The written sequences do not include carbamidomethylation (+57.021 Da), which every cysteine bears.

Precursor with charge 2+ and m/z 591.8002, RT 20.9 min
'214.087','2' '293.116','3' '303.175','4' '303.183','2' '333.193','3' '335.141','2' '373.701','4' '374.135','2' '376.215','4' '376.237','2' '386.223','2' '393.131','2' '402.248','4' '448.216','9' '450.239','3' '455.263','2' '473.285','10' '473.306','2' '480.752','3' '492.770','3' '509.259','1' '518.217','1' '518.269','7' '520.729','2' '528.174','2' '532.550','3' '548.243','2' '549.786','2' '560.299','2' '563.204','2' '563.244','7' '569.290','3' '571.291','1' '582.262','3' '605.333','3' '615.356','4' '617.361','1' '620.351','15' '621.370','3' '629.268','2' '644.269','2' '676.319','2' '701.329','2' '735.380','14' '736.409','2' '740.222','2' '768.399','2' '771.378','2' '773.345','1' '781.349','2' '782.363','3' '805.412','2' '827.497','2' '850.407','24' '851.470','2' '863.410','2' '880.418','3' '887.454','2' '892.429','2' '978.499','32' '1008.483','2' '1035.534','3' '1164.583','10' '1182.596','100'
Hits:
- FGKDDFAVQR - 99%
Molecular formula: C53H79N15O16 | Share of listed intensity explained: 70% | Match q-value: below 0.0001 | Protein match: LPS-assembly protein LptD (lptD, Q57E55) | Protein positions: 666-675 | Organism: Brucella abortus | Residues whose order the peaks leave open: none
Fragment matches:
- 303.175: y2
- 402.248: y3
- 473.285: y4
- 620.351: y5
- 735.380: y6
- 850.407: y7
- 978.499: y8
- 1035.534: y9
- 518.269: y9++
- 333.193: b3
- 448.216: b4
- 563.244: b5
- 781.349: b7
- 880.418: b8
- 1008.483: b9
- 480.752: y8-H2O++
- 509.259: y9-H2O++
- 863.410: b8-NH3
- 1182.596: p

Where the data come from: The specimen is from Brucella abortus. Sample conditions: material: cell lysate; extract: Strep-tag affinity pull-down of MpcA (MagStrep XT beads). Proteolysis was carried out with trypsin. Mass spectrometer: timsTOF Pro.